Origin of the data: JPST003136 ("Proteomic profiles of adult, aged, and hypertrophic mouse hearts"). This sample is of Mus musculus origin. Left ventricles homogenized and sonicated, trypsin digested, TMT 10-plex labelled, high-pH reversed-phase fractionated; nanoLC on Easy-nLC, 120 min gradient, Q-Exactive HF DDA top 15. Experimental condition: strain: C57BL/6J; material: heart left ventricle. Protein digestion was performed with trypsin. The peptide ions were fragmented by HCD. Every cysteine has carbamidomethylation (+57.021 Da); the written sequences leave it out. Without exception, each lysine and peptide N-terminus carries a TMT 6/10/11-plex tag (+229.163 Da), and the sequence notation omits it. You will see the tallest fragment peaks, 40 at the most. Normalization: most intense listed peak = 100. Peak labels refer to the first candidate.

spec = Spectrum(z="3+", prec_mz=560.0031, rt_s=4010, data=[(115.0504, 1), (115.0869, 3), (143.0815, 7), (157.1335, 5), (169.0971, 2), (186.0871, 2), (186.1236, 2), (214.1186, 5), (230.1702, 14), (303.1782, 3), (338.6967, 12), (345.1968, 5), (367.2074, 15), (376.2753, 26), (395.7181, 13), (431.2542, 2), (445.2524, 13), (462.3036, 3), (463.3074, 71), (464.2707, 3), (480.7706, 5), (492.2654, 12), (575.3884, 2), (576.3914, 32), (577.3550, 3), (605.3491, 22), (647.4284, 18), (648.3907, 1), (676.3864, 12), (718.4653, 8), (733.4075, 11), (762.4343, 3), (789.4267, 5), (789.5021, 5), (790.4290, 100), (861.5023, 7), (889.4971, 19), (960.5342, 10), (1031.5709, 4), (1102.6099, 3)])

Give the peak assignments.
376.2753 y1 +K
463.3074 y2 +S
576.3914 y3 +I
647.4284 y4 +A
718.4653 y5 +A
789.5021 y6 +A
345.1968 b1 +D
492.2654 b2 +F
605.3491 b3 +L
676.3864 b4 +A
733.4075 b5 +G
790.4290 b6 +G
889.4971 b7 +V
960.5342 b8 +A
1031.5709 b9 +A
1102.6099 b10 +A
464.2707 a2
577.3550 a3
648.3907 a4
762.4343 a6
861.5023 a7
115.0504 int GG
115.0869 int AA-CO
143.0815 int AA
186.0871 int AGG
214.1186 int GGV
230.1702 cleaved tag

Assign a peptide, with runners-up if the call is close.
DFLAGGVAAAISK
Conf.: very high, 99%

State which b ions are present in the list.
b1, b2, b3, b4, b5, b6, b7, b8, b9 and b10.

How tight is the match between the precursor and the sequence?
Taking 560.0028 as the calculated m/z, the error equals +0.5 ppm.

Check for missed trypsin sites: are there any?
The peptide contains none.